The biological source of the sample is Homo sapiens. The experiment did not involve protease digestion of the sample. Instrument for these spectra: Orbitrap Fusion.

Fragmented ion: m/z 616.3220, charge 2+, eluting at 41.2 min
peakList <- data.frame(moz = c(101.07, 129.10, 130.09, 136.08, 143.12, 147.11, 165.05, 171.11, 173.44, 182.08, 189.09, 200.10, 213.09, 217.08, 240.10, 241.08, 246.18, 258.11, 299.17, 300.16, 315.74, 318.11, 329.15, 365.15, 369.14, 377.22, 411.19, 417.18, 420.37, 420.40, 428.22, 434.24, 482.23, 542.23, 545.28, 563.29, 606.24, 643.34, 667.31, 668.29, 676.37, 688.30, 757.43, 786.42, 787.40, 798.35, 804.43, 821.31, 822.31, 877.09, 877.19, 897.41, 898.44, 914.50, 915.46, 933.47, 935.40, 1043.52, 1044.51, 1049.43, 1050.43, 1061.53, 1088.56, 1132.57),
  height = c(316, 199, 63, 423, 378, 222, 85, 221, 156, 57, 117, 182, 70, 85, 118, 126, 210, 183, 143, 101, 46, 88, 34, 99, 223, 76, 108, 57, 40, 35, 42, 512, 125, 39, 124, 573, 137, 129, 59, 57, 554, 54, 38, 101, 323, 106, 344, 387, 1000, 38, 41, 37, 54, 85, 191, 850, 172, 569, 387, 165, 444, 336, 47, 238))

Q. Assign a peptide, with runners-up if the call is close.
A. VAQEQIEGMVK
Confidence: 99%

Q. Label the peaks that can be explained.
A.
129.10: y1-H2O
130.09: y1-NH3
143.12: a2
147.11: y1
171.11: b2
200.10: int AQ
240.10: int QE-H2O
246.18: y2
258.11: int QE
299.17: b3
300.16: int IEG
318.11: int EGM
329.15: int AQE
377.22: y3
411.19: b4-NH3
417.18: int EGMV
428.22: b4
434.24: y4
545.28: y5-H2O
563.29: y5
676.37: y6
786.42: y7-H2O
787.40: y7-NH3
804.43: y7
915.46: y8-H2O
933.47: y8
1043.52: y9-H2O
1044.51: y9-NH3
1061.53: y9
1132.57: y10

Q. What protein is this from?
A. Vigilin (HDLBP, Q00341), residues 419 to 429.

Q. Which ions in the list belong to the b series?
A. b2, b3 and b4.

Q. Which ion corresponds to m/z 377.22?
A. That peak, m/z 377.22, is y3: the last 3 residues (MVK), charge 1+.

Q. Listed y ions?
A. y1, y2, y3, y4, y5, y6, y7, y8, y9 and y10.